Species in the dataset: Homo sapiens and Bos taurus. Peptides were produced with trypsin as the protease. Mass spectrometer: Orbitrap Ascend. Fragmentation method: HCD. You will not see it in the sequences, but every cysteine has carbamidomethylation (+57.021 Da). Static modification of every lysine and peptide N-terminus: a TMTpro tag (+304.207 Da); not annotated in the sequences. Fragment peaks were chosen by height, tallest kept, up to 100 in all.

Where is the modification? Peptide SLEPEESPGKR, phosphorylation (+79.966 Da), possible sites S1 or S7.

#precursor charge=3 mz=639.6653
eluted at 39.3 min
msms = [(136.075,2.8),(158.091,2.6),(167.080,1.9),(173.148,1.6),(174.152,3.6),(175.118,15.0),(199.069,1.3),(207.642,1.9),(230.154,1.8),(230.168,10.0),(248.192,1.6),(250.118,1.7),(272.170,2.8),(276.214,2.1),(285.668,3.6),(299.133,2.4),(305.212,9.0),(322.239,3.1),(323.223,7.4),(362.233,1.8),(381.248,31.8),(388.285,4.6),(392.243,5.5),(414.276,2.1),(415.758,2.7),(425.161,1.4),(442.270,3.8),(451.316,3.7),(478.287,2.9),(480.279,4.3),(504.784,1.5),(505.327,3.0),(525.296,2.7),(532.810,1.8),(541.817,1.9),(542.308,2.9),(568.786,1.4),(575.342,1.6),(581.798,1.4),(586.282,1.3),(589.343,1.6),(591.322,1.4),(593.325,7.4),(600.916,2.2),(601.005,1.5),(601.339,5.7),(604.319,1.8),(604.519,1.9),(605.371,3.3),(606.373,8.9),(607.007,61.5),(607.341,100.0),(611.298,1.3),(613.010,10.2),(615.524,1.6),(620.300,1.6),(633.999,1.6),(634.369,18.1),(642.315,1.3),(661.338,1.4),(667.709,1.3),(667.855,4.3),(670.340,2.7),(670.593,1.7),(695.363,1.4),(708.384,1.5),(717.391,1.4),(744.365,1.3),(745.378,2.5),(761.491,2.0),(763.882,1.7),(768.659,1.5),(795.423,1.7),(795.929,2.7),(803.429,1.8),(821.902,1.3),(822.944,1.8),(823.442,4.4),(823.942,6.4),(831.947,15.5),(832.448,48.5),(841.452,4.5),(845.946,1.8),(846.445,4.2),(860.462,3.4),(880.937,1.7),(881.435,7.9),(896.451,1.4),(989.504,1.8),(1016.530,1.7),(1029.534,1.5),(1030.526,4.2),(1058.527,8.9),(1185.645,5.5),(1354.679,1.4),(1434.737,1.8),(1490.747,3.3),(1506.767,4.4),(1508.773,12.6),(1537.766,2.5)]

Result: site S7, SLEPEES[+79.9663]PGKR. b1 at 392.243, b3 at 634.369 and b5 at 860.462 can be matched with the modification on S7, but not with it on S1.

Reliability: 99%
Fragment assignments: y1 = 175.118, y4 = 761.491, y4^2 = 381.248, y8^2 = 642.315, b1 = 392.243, b2 = 505.327, b3 = 634.369, b5 = 860.462, b6 = 989.504, y1-17 = 158.091, y5-98^2 = 415.758, y6-98^2 = 480.279, y8-98 = 1185.645, y8-98^2 = 593.325, b7-98 = 1058.527, b10-98^2 = 822.944, a3 = 606.373, precursor-98^3 = 607.007, intact tag = 305.212, precursor-98^3 13C = 607.341